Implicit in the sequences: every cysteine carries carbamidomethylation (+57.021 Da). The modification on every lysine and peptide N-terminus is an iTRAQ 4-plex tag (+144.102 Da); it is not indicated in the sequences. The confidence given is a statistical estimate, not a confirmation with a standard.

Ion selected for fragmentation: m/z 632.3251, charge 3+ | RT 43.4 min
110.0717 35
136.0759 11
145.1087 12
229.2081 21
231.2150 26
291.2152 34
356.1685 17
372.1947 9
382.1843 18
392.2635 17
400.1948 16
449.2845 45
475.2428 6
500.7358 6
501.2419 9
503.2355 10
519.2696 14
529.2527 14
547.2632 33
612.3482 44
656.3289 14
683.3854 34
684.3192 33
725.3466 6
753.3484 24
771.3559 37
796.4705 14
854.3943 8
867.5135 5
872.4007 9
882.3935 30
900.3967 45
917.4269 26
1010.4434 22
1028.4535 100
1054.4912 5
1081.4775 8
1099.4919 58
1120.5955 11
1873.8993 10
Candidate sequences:
1) N[Ammonia-loss]GTFHSEQALAYGTK (70%)
Observed mass: 1893.953 Da
Peaks accounted for: 110.0717 immonium H | 136.0759 immonium Y | 145.1087 whole tag | 291.2152 y1 | 382.1843 b3-H2O | 392.2635 y2 | 400.1948 b3 | 449.2845 y3 | 519.2696 a4 | 529.2527 b4-H2O | 547.2632 b4 | 612.3482 y4 | 656.3289 a5 | 683.3854 y5 | 684.3192 b5 | 753.3484 b6-H2O | 771.3559 b6 | 796.4705 y6 | 867.5135 y7 | 872.4007 a7 | 882.3935 b7-H2O | 900.3967 b7 | 1010.4434 b8-H2O | 1028.4535 b8 | 1081.4775 b9-H2O | 1099.4919 b9

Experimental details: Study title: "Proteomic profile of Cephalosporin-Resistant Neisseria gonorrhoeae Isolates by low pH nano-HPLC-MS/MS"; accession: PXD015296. Taxonomy: Neisseria gonorrhoeae. The sample: material: cells; medium: GC agar; time: 20 h growth; extract: whole-cell lysate, tryptic peptides; itraq channels: reference strain ATCC 49226 (114) and three cephalosporin-resistant clinical isolates (115, 116, 117). The peptides result from digestion with trypsin. Acquired on Q Exactive.